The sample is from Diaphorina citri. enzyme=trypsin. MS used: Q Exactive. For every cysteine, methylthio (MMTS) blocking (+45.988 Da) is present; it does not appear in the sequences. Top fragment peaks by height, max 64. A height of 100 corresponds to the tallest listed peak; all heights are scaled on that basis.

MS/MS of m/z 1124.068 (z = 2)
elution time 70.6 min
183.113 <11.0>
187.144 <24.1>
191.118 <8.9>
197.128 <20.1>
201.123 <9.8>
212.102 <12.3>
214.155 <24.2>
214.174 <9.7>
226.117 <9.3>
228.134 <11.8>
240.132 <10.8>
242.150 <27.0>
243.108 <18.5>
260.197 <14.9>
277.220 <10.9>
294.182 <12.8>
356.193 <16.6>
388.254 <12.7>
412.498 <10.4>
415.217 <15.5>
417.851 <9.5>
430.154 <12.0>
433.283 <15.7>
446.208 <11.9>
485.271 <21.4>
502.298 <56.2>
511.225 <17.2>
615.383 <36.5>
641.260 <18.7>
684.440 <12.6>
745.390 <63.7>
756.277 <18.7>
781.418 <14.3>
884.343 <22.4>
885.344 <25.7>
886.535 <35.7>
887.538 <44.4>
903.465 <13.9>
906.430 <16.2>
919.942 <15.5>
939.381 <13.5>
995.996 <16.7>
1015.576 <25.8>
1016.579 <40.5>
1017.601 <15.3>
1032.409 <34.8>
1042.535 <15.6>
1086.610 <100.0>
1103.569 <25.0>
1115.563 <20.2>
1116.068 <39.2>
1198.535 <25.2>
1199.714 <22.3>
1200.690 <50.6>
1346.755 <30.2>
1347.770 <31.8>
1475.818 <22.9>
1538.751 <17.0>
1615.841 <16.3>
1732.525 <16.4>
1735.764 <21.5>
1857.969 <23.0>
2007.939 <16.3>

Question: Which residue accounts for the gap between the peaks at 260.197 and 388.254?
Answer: A gap of 128.057 fits glutamine (Q), residue mass 128.059.

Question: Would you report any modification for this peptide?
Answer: No, none.

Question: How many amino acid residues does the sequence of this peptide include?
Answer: 20 residues in total.

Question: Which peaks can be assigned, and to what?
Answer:
m/z 260.197: y2
m/z 388.254: y3
m/z 502.298: y4
m/z 615.383: y5
m/z 886.535: y8
m/z 1015.576: y9
m/z 1086.610: y10
m/z 1346.755: y12
m/z 242.150: b2
m/z 485.271: y4-NH3
m/z 430.154: b4-H2O
m/z 756.277: b7-NH3
m/z 884.343: b8-NH3
m/z 214.155: a2
m/z 1115.563: p-NH3²⁺
m/z 356.193: int LNQ
m/z 1116.068: p-NH3²⁺ isotope

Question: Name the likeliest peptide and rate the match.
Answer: QLCGPNNQFIAEGTLLNQLK [99%]